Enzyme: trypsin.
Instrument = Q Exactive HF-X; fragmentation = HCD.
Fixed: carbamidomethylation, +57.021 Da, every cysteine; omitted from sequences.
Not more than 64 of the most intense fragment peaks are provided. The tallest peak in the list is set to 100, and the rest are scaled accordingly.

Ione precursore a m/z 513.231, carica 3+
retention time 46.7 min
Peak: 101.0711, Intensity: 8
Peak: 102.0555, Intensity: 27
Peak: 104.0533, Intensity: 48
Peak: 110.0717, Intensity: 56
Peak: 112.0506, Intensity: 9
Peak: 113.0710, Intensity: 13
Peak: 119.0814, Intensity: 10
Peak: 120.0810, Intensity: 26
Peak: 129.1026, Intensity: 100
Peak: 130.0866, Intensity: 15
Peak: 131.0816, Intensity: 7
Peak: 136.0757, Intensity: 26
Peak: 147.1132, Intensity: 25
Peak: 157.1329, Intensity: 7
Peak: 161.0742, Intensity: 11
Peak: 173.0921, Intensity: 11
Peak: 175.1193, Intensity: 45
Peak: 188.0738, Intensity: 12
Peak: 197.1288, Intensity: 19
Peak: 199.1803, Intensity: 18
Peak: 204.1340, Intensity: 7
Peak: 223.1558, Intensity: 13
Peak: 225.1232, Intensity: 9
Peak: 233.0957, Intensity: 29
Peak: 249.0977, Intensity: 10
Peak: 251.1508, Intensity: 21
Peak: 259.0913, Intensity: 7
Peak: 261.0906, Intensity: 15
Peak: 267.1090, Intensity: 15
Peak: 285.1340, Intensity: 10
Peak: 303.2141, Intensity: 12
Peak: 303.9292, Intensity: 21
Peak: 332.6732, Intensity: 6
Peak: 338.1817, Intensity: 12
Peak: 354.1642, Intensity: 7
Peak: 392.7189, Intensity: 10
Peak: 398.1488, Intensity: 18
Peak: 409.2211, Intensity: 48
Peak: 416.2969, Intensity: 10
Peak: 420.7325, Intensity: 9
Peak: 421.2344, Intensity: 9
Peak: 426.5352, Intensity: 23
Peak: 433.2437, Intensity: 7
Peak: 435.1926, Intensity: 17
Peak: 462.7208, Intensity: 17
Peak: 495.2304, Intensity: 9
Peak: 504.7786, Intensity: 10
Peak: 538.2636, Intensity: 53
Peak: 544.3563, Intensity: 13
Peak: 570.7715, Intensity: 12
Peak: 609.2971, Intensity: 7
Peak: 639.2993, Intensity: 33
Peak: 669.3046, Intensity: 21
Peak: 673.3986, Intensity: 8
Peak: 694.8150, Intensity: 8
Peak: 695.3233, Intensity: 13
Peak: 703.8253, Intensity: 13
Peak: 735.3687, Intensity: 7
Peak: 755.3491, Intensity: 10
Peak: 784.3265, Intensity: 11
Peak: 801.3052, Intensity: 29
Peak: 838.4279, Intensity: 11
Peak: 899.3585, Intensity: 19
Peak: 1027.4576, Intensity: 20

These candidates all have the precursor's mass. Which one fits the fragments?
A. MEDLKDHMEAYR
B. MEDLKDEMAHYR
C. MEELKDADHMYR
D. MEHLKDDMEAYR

D, sequence MEHLKDDMEAYR. Matched b and y ions per candidate: 9 for A, 5 for B, 5 for C and 14 for D.

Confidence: 99%
Matched peaks: [(175.1193, "y1"), (338.1817, "y2"), (409.2211, "y3"), (538.2636, "y4"), (669.3046, "y5"), (784.3265, "y6"), (899.3585, "y7"), (1027.4576, "y8"), (570.7715, "y9^2"), (639.2993, "y10^2"), (426.5352, "y10^3"), (703.8253, "y11^2"), (261.0906, "b2"), (398.1488, "b3"), (435.1926, "b7^2"), (694.8150, "y11-H2O^2"), (233.0957, "a2"), (223.1558, "internal HL-CO"), (249.0977, "internal EH-H2O"), (251.1508, "internal HL"), (267.1090, "internal EH"), (102.0555, "imm. E"), (104.0533, "imm. M"), (110.0717, "imm. H"), (136.0757, "imm. Y")]